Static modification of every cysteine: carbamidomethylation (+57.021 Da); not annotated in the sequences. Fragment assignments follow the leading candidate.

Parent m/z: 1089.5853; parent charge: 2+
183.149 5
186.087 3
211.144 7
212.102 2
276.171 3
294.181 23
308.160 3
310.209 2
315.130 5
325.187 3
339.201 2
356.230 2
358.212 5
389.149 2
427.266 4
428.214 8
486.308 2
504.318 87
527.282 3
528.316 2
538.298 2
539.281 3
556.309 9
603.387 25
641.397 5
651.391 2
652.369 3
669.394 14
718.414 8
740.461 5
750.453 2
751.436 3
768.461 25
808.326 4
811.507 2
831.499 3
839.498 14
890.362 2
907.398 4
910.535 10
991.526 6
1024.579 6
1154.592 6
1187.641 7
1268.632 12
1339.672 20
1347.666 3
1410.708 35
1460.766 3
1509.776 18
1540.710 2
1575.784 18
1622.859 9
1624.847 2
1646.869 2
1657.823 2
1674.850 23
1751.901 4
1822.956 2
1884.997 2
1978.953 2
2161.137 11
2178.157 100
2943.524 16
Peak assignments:
mz,ion
294.18,y_2
504.32,y_4
603.39,y_5
718.41,y_6
831.50,y_7
991.53,y_8
1154.59,y_9
1268.63,y_10
1339.67,y_11
1410.71,y_12
1509.78,y_13
1622.86,y_14
1751.90,y_15
1822.96,y_16
356.23,b_3
427.27,b_4
556.31,b_5
669.39,b_6
768.46,b_7
839.50,b_8
910.54,b_9
1024.58,b_10
1187.64,b_11
1347.67,b_12
1460.77,b_13
1575.78,b_14
1674.85,b_15
1885.00,b_17
276.17,y_2-H2O
486.31,y_4-H2O
339.20,b_3-NH3
538.30,b_5-H2O
539.28,b_5-NH3
652.37,b_6-NH3
750.45,b_7-H2O
751.44,b_7-NH3
1657.82,b_15-NH3
528.32,a_5
641.40,a_6
740.46,a_7
811.51,a_8
2178.16,p
183.15,int PI-CO
186.09,int NA
211.14,int PI
315.13,int NAE
358.21,int PIF
389.15,int CID
428.21,int LNAE
Peptide matches:
- KLNAELVAANYCIDVPIFK, probability 99%
Modified residues: only the fixed ones
Monoisotopic mass: 2177.1555 Da
Matched intensity: 90%
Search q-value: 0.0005
Protein: K Homology domain-containing protein (NEMVEDRAFT_v1g211503, A7SFJ6)
Position in protein: 471-489
Precursor neutral mass: 2177.156 Da

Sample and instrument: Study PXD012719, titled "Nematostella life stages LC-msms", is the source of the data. Sample organism: Nematostella vectensis. The digest was prepared with trypsin. The instrument was Q Exactive. Peaks come from MaxQuant's processed lists, in which most multiply charged fragments are given as 1+.